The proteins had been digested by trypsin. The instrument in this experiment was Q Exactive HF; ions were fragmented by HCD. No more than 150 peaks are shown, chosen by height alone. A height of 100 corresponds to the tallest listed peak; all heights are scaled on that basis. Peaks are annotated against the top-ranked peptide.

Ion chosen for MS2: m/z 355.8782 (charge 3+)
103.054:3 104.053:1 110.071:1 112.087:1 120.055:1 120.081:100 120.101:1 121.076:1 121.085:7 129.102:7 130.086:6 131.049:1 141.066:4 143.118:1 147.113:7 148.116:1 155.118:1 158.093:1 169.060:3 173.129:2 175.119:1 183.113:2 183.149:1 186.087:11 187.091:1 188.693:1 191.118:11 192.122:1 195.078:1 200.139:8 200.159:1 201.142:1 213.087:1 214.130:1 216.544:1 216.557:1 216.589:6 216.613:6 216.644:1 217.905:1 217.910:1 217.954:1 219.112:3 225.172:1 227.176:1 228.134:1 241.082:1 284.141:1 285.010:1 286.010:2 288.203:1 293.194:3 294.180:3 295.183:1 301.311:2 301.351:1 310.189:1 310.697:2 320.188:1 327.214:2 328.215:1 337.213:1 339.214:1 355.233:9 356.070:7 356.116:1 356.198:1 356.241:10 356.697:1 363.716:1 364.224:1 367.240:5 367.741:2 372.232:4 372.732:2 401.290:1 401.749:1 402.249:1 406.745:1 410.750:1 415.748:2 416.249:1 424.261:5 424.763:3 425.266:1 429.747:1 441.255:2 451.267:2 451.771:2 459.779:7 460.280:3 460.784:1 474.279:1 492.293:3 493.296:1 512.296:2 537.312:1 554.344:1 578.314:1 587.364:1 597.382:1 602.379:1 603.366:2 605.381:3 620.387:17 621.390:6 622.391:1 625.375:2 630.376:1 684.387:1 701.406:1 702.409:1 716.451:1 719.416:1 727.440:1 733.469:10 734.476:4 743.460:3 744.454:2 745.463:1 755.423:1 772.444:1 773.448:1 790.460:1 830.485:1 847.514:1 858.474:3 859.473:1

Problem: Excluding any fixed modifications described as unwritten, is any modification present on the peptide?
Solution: Modifications to report: none.

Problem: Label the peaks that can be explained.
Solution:
imm(F)	120.08
y5	620.39
a2	191.12
internal-AN	186.09
y6	733.47
internal-NL-CO	200.14
y1-H2O	129.10
y1	147.11
imm(F)+i	121.09
y8(2+)	459.78
y1-NH3	130.09
y5+i	621.39
y7(2+)	424.26
y6(2+)	367.24
y6+i	734.48
y8(2+)+i	460.28
b2	219.11
y2	294.18
y7(2+)+i	424.76
y8-NH3(2+)	451.27
y6(2+)+i	367.74
a7	744.45
internal-LGR	327.21
y7-NH3(2+)	415.75
y5-NH3	603.37
y5(2+)	310.70
y8-NH3(2+)+i	451.77
internal-NLGR	441.26
b7	772.44
y7	847.51
internal-NL	228.13
y7-NH3	830.49
b7+i	773.45
internal-GR	214.13
internal-AN-CO	158.09
y6-NH3	716.45
b7-NH3	755.42
a7+i	745.46
a2+i	192.12
internal-LGR+i	328.22
internal-AN+i	187.09
y2+i	295.18
internal-NL-CO+i	201.14
y8(2+)+2i	460.78
internal-GRIF	474.28
y1+i	148.12
y5+2i	622.39
imm(R-NH3)	112.09
y7-NH3(2+)+i	416.25
y7(2+)+2i	425.27

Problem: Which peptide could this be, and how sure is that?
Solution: {"FANLGRIFK": "very strong, 99%"}

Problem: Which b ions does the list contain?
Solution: b2 and b7.